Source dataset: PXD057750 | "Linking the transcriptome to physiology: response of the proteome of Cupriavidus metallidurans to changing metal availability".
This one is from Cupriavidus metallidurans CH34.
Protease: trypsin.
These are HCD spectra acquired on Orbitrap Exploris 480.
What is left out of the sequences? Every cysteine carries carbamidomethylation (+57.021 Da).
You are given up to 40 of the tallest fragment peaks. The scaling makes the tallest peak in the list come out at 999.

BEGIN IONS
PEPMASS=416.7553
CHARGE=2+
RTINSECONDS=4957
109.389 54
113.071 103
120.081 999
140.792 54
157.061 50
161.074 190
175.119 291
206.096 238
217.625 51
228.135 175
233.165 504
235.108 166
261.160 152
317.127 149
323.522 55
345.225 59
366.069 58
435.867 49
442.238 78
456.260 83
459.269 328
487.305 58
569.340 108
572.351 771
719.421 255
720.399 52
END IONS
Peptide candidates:
  LFLNIGR, 0.99
Elemental formula: C39H65N11O9
Calculated monoisotopic mass: 831.4967 Da
Mass error: -0.8 ppm
Backbone bonds with an ion: 5 of 6
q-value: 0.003
From protein: BLUF domain-containing protein (Rmet_3989, Q1LG69)
Precursor neutral mass: 831.496 Da
Order not shown by the fragments: I5-G6
Marked peaks:
y1 175.119
y3 345.225
y4 459.269
y5 572.351
y6 719.421
b2 261.160
y4-NH3 442.238
a2 233.165
int(LN) 228.135
immonium F 120.081